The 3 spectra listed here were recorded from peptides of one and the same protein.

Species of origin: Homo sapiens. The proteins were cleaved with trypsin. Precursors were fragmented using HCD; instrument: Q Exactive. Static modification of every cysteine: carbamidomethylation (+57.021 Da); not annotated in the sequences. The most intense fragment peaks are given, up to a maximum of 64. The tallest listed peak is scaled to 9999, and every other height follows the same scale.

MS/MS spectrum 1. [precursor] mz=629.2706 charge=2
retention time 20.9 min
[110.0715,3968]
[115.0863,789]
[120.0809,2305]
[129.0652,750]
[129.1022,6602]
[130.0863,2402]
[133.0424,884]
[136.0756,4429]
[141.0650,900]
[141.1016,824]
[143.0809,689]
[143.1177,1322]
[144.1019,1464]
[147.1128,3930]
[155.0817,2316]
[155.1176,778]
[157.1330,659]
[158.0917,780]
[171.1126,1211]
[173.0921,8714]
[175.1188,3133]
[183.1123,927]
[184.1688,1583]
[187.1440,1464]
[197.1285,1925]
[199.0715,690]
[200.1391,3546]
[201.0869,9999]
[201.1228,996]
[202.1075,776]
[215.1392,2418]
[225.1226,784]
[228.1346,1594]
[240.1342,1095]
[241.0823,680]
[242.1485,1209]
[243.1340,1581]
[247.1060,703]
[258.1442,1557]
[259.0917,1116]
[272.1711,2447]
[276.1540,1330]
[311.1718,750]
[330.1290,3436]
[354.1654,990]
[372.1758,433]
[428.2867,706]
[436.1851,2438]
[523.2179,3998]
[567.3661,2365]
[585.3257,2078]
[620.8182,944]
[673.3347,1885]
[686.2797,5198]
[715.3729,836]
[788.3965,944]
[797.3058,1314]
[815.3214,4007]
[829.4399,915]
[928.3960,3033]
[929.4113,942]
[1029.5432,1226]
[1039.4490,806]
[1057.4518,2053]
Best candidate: AEELEYSCEK
Posterior probability: 99%
Peak annotations: 147.1128: y1 +K; 276.1540: y2 +E; 436.1851: y3 +C; 523.2179: y4 +S; 686.2797: y5 +Y; 815.3214: y6 +E; 1057.4518: y8 +EL; 201.0869: b2 +AE; 330.1290: b3 +E; 129.1022: y1-H2O; 130.0863: y1-NH3; 258.1442: y2-H2O; 797.3058: y6-H2O; 1039.4490: y8-H2O; 173.0921: a2; 215.1392: internal EL-CO; 225.1226: internal EL-H2O; 241.0823: internal EE-H2O; 243.1340: internal EL; 259.0917: internal EE; 354.1654: internal EEL-H2O; 372.1758: internal EEL; 133.0424: imm(C(cam)); 136.0756: imm(Y)

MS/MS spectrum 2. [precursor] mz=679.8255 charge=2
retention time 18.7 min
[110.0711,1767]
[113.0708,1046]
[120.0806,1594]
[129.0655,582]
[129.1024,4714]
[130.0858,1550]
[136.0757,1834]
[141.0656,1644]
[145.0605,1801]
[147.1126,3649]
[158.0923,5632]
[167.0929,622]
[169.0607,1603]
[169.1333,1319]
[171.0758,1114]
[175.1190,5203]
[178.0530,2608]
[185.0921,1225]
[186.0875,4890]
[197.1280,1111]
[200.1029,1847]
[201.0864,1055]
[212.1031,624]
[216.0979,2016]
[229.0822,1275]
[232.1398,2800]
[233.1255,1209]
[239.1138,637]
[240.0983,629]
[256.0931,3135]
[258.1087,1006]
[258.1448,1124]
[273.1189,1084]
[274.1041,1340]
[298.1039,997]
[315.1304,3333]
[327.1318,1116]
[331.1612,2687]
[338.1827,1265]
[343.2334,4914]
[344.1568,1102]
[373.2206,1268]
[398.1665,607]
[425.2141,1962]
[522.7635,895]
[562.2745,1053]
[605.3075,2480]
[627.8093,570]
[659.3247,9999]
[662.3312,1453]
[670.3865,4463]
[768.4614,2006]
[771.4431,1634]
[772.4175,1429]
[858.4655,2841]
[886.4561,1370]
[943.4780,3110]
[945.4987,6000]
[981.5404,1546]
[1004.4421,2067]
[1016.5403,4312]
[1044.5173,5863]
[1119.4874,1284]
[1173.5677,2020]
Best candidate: NAETGNLPHSYR
Posterior probability: 99%
Peak annotations: 175.1190: y1 +R; 338.1827: y2 +Y; 425.2141: y3 +S; 562.2745: y4 +H; 659.3247: y5 +P; 772.4175: y6 +L; 886.4561: y7 +N; 943.4780: y8 +G; 1044.5173: y9 +T; 522.7635: y9^2; 1173.5677: y10 +E; 186.0875: b2 +NA; 315.1304: b3 +E; 169.0607: b2-NH3; 298.1039: b3-NH3; 398.1665: b4-H2O; 1004.4421: b10-NH3; 158.0923: a2; 201.0864: internal AE; 273.1189: internal TGN; 110.0711: imm(H); 136.0757: imm(Y)

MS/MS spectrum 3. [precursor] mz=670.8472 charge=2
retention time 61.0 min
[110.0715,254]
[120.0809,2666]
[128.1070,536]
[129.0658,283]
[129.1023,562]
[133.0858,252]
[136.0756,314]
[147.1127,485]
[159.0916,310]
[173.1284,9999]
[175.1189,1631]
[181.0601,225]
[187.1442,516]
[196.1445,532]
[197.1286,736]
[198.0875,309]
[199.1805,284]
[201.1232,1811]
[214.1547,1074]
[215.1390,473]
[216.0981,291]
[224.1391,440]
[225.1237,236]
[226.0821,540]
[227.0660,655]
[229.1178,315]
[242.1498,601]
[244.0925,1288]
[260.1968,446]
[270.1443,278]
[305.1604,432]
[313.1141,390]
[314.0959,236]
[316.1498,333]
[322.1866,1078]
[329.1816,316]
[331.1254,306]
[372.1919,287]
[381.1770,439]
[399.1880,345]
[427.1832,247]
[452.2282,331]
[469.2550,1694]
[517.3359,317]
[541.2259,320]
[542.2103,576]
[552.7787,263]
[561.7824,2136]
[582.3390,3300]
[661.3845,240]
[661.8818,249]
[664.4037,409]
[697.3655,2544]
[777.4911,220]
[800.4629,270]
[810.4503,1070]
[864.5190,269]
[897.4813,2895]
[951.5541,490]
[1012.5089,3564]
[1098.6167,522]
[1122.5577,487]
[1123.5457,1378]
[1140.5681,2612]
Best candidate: SIQDSLDLFFR
Posterior probability: 99%
Peak annotations: 175.1189: y1 +R; 322.1866: y2 +F; 469.2550: y3 +F; 582.3390: y4 +L; 697.3655: y5 +D; 810.4503: y6 +L; 897.4813: y7 +S; 1012.5089: y8 +D; 1140.5681: y9 +Q; 201.1232: b2 +SI; 329.1816: b3 +Q; 305.1604: y2-NH3; 452.2282: y3-NH3; 1122.5577: y9-H2O; 1123.5457: y9-NH3; 561.7824: y9-H2O^2; 427.1832: b4-NH3; 173.1284: a2; 216.0981: internal QD-CO; 229.1178: internal LD; 244.0925: internal QD; 313.1141: internal QDS-H2O; 316.1498: internal DSL; 331.1254: internal QDS; 120.0809: imm(F)
Likely also present: QLFSSLFSGILK, charge 2, m/z 670.39; its peaks: 147.1127: y1; 242.1498: b2; 260.1968: y2; 517.3359: y5; 664.4037: y6; 777.4911: y7; 864.5190: y8; 951.5541: y9; 1098.6167: y10

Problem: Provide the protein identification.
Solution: Ubiquitin carboxyl-terminal hydrolase 37 (USP37, Q86T82).

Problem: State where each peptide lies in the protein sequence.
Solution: SIQDSLDLFFR (520-530), AEELEYSCEK (531-540), NAETGNLPHSYR (879-890).

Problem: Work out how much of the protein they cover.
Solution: The peptides include 33 of the 979 residues of the protein (3%).